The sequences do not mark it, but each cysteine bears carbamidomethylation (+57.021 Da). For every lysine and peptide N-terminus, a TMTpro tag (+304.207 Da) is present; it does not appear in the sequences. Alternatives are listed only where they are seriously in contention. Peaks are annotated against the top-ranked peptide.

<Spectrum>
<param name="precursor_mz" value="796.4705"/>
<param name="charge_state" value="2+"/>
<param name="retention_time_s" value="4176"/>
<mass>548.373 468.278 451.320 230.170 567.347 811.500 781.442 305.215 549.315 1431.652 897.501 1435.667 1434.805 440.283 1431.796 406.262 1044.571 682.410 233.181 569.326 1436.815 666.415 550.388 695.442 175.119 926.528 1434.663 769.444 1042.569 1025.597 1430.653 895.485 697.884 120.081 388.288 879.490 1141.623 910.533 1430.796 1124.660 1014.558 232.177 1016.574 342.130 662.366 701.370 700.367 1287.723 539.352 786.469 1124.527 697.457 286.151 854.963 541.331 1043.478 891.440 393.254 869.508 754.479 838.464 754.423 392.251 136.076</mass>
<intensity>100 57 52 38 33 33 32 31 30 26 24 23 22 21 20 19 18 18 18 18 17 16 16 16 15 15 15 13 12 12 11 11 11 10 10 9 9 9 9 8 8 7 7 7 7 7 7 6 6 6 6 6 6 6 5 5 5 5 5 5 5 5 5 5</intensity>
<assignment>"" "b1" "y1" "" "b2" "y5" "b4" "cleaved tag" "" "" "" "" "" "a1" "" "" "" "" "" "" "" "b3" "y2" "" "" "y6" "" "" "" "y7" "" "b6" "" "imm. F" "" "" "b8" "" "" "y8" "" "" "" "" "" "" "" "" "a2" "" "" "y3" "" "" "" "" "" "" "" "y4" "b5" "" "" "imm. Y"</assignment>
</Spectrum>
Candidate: YVVDGGFVK
Match confidence: confident, 99%
Elemental formula: C63[13C]14H120N12[15N]4O19 | Mass error: -0.1 ppm | Share of listed intensity explained: 38% | Cleavages seen: 8 of 8 | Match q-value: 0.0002 | Protein match: Probable ATP-dependent RNA helicase DHX40 (DHX40, Q8IX18) | Residues: 359-367 | Organism: Homo sapiens | Order not fixed by the main ion series: none

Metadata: Host proteins cross-linked to influenza A haemagglutinin were knocked down by siRNA in A549 cells, and the effect on the host proteome and on haemagglutinin glycosylation after infection was measured. Full proteome and glycopeptide-enriched samples were TMT-labelled, pooled and pre-fractionated before LC-MS/MS; these runs are full-proteome fractions of one TMT set. Sample conditions: organism: Homo sapiens; influenza A virus; strain: A549; material: cells; fraction: F13. Protease: trypsin. The fragments were produced by HCD.